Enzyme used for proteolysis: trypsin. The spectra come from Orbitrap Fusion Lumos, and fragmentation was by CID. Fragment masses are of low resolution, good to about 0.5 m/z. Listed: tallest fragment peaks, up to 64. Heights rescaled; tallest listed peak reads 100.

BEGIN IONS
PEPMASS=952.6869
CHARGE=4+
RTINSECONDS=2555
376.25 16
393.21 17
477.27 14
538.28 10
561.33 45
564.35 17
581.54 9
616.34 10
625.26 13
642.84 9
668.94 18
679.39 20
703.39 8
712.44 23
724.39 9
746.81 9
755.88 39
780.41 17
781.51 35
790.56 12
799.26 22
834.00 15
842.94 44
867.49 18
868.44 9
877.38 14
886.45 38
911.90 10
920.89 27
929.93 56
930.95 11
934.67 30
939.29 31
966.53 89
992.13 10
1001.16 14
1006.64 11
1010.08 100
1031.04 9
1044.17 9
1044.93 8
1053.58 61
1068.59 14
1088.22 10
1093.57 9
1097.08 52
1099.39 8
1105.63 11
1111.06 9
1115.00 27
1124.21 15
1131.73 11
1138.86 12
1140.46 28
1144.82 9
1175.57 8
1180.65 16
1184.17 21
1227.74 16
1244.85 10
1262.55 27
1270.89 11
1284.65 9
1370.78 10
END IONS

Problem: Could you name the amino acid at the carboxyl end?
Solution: Lysine [K].

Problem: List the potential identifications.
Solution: [TMT6plex]-YPAPSSSSSSSSSSSSSSPSSVNYSESNSTDSTK[TMT6plex], almost certain

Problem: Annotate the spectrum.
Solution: 376.25 is y1, 393.21 is b1, 477.27 is y2, 561.33 is b3, 564.35 is y3, 642.84 is y10^2+, 679.39 is y4, 724.39 is y11^2+, 780.41 is y5, 781.51 is y12^2+, 867.49 is y6, 868.44 is y6 13C, 886.45 is b17-H2O^2+, 929.93 is b18-H2O^2+, 939.29 is b18^2+, 966.53 is y16^2+, 1001.16 is y17-H2O^2+, 1006.64 is b8, 1010.08 is y17^2+, 1031.04 is b20^2+, 1053.58 is y18^2+, 1068.59 is y8, 1093.57 is b9, 1097.08 is y19^2+, 1115.00 is b22-H2O^2+, 1124.21 is b22^2+, 1140.46 is y20^2+, 1184.17 is y21^2+, 1227.74 is y22^2+, 1284.65 is y10, 1370.78 is b26^2+

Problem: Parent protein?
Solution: Ran-binding protein 10 (RANBP10, Q6VN20), residues 405 to 438.

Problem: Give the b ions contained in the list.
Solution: b1, b3, b8, b9, b18, b20, b22 and b26.

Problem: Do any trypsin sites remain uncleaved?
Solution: No site was missed.

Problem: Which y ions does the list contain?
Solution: y1, y2, y3, y4, y5, y6, y8, y10, y11, y12, y16, y17, y18, y19, y20, y21 and y22.